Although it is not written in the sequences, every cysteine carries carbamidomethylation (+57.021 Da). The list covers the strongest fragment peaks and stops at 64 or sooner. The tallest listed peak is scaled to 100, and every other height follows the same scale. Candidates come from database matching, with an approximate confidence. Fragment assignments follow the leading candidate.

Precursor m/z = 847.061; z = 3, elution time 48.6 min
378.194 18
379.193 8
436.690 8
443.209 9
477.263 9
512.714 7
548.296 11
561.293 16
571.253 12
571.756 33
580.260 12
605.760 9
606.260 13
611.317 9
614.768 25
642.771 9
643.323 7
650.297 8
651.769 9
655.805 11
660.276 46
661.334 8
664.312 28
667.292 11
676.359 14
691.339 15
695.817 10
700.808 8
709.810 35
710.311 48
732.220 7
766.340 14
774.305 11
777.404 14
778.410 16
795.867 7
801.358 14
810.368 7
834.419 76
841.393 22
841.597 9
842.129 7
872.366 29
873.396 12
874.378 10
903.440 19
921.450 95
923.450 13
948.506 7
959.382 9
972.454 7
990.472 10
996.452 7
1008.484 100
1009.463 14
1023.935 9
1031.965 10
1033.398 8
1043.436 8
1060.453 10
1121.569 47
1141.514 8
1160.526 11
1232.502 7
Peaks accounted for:
378.194,y4
477.263,y5 +V
548.296,y6 +A
676.359,y7 +Q
777.404,y8 +T
834.419,y9 +G
921.450,y10 +S
1008.484,y11 +S
1121.569,y12 +L
561.293,y12++
872.366,b7
436.690,b7++
1060.453,b9 +ST
580.260,b10++ +V
660.276,b11++ +C
709.810,b12++ +V
766.340,b13++ +L
996.452,b18++
1031.965,b19++ +A
903.440,y10-H2O
990.472,y11-H2O
1141.514,b10-H2O
571.253,b10-H2O++
700.808,b12-H2O++
841.393,precursor-NH3+++
443.209,int(DDIV)
710.311,b12++ 13C
Best candidate: YEHDDIVSTVCVLSSGTQAVSGSK
ID confidence: 0.99
PTMs: only the fixed ones; Elemental formula: C106H171N29O41S; Backbone bonds with an ion: 13 of 23; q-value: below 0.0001; Observed mass: 2538.161 Da; Stretches of unproven order: Y1-V7, S8-T9, S21-K24

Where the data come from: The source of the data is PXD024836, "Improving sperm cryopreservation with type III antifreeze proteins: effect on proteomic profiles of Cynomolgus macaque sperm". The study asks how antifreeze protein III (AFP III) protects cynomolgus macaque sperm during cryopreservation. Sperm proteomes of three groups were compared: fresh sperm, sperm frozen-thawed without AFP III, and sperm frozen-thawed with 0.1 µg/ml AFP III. Experimental condition: organism: Macaca fascicularis; material: sperm. Protease for the digest: trypsin. Analysis was carried out on timsTOF Pro.